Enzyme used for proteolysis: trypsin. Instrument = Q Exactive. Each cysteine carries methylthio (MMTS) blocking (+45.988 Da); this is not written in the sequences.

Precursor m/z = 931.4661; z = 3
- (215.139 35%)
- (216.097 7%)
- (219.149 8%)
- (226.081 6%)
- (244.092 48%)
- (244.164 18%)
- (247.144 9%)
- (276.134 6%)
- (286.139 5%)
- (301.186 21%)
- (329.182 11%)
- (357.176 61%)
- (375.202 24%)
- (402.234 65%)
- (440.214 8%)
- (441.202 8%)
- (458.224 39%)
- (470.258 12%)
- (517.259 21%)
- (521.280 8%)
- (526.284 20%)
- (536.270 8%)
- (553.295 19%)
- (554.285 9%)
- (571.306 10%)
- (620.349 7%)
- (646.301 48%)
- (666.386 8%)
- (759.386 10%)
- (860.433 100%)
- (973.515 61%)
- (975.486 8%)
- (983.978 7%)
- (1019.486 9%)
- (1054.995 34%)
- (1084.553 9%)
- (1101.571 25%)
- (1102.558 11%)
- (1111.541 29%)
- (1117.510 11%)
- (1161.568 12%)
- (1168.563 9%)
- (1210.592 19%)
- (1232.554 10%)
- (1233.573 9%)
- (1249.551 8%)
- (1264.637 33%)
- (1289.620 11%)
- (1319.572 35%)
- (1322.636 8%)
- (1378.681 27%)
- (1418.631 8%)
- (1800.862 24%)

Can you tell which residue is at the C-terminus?
K = lysine.

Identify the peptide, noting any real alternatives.
TLNELLAAEDTDKNYQITIEDTGPK
ID confidence: 99%
Also possible: none

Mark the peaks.
mz,ion
860.433,y8
402.234,y4
973.515,y9
357.176,internal-LNE
244.092,internal-NE
646.301,y6
458.224,b4
215.139,b2
1054.995,y19++
1264.637,y11
1111.541,y20++
1378.681,y12
1101.571,y10
301.186,y3
517.259,y5
553.295,b5-H2O
244.164,y2
470.258,internal-LNEL
329.182,b3
1289.620,y23++
759.386,y7
571.306,b5
1019.486,y18++
1084.553,y10-NH3
554.285,b5-NH3
666.386,b6-H2O
440.214,b4-H2O
441.202,b4-NH3
216.097,internal-NE-CO
226.081,internal-NE-H2O